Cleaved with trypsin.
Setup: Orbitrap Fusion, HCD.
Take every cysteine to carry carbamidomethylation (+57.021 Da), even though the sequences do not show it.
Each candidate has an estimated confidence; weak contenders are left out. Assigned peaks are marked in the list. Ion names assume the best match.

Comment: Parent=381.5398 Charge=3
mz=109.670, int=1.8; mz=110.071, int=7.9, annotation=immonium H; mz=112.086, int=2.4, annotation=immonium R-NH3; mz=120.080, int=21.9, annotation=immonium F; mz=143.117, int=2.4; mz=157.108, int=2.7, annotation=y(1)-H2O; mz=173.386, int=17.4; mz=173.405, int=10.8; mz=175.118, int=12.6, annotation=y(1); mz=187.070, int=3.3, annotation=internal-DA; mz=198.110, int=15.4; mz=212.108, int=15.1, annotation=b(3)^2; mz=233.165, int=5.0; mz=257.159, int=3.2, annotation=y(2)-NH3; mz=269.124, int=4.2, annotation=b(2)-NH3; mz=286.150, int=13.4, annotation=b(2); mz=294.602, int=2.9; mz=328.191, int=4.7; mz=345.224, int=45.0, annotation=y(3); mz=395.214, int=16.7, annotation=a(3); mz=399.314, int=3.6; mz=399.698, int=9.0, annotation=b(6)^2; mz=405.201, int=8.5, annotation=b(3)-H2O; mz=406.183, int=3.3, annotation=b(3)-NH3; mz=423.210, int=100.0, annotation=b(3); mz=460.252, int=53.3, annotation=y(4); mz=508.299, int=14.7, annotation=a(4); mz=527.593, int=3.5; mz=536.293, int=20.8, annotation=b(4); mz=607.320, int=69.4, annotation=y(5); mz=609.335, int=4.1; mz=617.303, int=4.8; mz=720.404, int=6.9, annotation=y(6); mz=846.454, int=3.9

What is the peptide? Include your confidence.
REHLFDAVR
ID confidence: 0.99
Runners-up: -

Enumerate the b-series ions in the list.
b2, b3, b4 and b6.

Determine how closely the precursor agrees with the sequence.
By calculation the m/z is 381.5404, which means an error of -1.5 ppm.